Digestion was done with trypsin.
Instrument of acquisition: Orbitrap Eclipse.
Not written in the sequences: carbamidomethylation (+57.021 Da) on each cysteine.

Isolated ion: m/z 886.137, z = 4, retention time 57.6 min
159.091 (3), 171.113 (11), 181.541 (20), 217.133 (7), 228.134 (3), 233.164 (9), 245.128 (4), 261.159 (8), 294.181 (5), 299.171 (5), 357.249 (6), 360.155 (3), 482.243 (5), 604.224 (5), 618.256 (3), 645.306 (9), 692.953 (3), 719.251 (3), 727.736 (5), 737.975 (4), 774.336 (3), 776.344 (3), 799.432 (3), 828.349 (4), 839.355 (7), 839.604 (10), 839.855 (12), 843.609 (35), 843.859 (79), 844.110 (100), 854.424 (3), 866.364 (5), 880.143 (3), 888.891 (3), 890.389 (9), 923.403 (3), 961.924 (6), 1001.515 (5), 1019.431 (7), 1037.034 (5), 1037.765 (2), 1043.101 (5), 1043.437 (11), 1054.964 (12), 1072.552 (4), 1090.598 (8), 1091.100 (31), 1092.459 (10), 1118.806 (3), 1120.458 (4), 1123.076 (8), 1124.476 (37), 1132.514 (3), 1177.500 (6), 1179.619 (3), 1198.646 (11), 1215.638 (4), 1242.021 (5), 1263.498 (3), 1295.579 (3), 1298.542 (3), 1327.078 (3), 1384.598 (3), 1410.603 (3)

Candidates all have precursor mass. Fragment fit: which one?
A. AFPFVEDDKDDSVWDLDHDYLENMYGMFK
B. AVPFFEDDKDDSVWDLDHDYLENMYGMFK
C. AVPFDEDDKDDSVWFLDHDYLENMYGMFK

C fits best.

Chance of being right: 0.99
Explained peaks:
| m/z | ion |
|---|---|
| 159.091 | immonium W |
| 171.113 | b2 |
| 294.181 | y2 |
| 360.155 | internal PFD |
| 482.243 | y4 |
| 604.224 | internal PFDED |
| 645.306 | y5 |
| 719.251 | internal PFDEDD |
| 774.336 | b7 |
| 776.344 | y6 |
| 843.609 | y27++++ |
| 843.859 | y27++++ iso1 |
| 844.110 | y27++++ iso2 |
| 890.389 | y7 |
| 923.403 | y22+++ |
| 961.924 | y15++ |
| 1019.431 | y8 |
| 1043.101 | y25+++ |
| 1043.437 | y25+++ iso1 |
| 1054.964 | y16++ |
| 1124.476 | y27+++ |
| 1132.514 | y9 |
| 1295.579 | y10 |
| 1327.078 | y21++ |
| 1384.598 | y22++ |
| 1410.603 | y11 |